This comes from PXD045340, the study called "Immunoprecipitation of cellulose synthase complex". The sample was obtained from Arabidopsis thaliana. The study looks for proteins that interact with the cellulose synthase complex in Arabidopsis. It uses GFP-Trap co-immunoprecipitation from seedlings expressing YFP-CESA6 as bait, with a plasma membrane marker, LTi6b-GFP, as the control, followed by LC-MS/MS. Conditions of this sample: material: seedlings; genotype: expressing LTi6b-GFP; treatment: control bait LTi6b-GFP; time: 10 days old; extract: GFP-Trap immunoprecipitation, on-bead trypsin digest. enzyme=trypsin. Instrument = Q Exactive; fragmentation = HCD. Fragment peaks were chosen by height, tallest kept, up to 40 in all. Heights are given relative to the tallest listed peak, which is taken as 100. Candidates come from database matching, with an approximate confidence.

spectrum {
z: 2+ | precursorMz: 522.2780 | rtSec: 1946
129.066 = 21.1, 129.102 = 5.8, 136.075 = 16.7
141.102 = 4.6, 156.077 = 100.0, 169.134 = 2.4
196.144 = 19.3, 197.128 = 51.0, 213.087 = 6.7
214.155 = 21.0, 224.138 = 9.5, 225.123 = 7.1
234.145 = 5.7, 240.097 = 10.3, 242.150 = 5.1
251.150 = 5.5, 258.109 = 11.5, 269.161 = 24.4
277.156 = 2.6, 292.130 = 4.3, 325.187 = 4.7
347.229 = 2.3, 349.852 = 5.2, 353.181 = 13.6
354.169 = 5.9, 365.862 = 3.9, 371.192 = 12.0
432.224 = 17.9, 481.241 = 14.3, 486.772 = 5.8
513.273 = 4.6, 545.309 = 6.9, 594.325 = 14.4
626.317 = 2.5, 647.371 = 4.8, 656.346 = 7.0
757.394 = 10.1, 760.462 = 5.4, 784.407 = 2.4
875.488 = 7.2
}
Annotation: 156.077 [y1], 269.161 [y2], 432.224 [y3], 545.309 [y4], 242.150 [b2], 371.192 [b3], 251.150 [y2-H2O], 656.346 [y5-NH3], 224.138 [b2-H2O], 225.123 [b2-NH3], 353.181 [b3-H2O], 354.169 [b3-NH3], 481.241 [b4-H2O], 594.325 [b5-H2O], 757.394 [b6-H2O], 214.155 [a2], 513.273 [precursor-H2O²⁺], 240.097 [int. EQ-H2O], 258.109 [int. EQ], 277.156 [int. IY], 136.075 [imm. Y]
Suggested sequence: QIEQIYLH (high, 99%)
Elemental formula: C48H74N12O14 | Error: -3.2 ppm | Explained intensity: 66% | Bond coverage: 6 of 7 | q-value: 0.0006 | Peptide ends: one end was not made by the enzyme | Order taken from the database: Q1-I2